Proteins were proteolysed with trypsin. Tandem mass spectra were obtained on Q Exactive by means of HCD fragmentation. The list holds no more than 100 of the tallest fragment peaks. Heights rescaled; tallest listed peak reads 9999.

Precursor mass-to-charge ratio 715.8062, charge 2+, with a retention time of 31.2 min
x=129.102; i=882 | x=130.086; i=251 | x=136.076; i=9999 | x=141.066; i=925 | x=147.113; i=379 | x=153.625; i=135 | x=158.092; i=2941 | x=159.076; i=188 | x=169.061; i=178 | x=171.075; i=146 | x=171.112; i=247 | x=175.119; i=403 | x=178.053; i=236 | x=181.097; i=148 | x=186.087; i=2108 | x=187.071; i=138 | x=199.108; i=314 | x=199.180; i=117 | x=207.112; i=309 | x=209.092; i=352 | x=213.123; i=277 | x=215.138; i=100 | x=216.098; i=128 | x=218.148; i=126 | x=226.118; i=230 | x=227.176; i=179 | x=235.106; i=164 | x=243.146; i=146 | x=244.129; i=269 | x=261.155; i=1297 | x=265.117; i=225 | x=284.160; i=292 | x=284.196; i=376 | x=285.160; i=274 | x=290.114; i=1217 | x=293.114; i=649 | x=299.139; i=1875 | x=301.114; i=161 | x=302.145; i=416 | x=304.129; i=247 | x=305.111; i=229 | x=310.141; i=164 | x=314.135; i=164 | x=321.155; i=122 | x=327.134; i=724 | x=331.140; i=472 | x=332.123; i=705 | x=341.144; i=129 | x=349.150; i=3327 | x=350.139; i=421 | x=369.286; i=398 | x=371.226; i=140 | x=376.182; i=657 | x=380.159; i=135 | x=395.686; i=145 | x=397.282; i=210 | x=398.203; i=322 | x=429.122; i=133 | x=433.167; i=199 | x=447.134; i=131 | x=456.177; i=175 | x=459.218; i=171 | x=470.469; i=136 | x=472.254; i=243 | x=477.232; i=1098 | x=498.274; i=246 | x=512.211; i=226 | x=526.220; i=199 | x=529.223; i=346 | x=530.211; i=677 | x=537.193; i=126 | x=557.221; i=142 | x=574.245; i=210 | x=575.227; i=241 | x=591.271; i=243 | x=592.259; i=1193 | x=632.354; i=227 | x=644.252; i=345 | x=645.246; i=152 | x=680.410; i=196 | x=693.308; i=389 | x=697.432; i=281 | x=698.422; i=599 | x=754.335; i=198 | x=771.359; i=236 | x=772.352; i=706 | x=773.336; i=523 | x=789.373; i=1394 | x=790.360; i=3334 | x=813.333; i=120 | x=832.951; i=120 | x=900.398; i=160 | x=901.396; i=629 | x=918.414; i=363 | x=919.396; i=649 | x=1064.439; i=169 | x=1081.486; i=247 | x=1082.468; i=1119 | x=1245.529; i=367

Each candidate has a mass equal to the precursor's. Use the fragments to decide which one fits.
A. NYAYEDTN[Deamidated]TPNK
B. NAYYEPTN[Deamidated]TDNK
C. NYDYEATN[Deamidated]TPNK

(B)

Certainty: very high, 98%
Fragment assignments: 129.102 (y1-18) | 130.086 (y1-17) | 136.076 (immonium Y) | 147.113 (y1) | 158.092 (a2) | 169.061 (b2-17) | 171.112 (internal PT-28) | 181.097 (internal PT-18) | 186.087 (b2) | 199.108 (internal PT) | 207.112 (internal AY-28) | 235.106 (internal AY) | 243.146 (y2-18) | 244.129 (y2-17) | 261.155 (y2) | 265.117 (internal YE-28) | 293.114 (internal YE) | 299.139 (internal YY-28) | 314.135 (internal PTN[Deamidated]) | 321.155 (a3) | 327.134 (internal YY) | 331.140 (b3-18) | 332.123 (b3-17) | 349.150 (b3) | 376.182 (y3) | 395.686 (y7^2+) | 456.177 (internal YYE) | 459.218 (y4-18) | 477.232 (y4) | 512.211 (b4) | 530.211 (internal PTN[Deamidated]TD) | 574.245 (y5-18) | 575.227 (y5-17) | 592.259 (y5) | 644.252 (internal PTN[Deamidated]TDN) | 693.308 (y6) | 772.352 (y7-18) | 773.336 (y7-17) | 790.360 (y7) | 901.396 (y8-18) | 919.396 (y8) | 1064.439 (y9-18) | 1082.468 (y9) | 1245.529 (y10)